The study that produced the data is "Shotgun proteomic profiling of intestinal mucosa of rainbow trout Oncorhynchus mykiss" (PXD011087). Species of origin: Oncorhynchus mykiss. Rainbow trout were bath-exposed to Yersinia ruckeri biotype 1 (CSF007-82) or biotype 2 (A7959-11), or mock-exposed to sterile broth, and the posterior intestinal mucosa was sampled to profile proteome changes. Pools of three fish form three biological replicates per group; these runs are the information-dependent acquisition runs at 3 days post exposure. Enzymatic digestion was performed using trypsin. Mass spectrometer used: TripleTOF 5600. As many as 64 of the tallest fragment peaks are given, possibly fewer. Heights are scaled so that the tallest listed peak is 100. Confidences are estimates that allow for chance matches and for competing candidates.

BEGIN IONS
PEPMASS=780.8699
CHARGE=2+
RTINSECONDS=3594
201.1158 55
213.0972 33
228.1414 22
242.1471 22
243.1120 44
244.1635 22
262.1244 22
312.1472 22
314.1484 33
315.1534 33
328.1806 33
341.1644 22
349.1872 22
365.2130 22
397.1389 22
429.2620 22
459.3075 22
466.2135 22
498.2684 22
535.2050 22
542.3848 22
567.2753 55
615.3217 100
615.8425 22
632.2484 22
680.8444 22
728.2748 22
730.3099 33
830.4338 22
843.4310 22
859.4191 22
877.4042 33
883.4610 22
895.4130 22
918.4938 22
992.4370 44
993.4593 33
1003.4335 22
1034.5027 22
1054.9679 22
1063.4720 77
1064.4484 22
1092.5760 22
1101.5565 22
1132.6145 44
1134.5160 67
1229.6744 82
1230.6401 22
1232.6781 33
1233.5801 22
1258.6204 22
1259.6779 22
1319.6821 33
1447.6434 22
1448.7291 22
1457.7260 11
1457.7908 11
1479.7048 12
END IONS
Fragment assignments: y3 365.2130 | y5 567.2753 | y7 877.4042 | y8 992.4370 | y9 1063.4720 | y10 1134.5160 | y13 1447.6434 | b5 498.2684 | b10-17 1064.4484
Best match: LANQAADFYSDAFK
Estimated probability: 99%
Also possible: -
Bond coverage: 7 of 13 | Precursor neutral mass: 1559.725 Da | Residues whose order the peaks leave open: A2-Q4, F8-Y9, S10-D11, A12-K14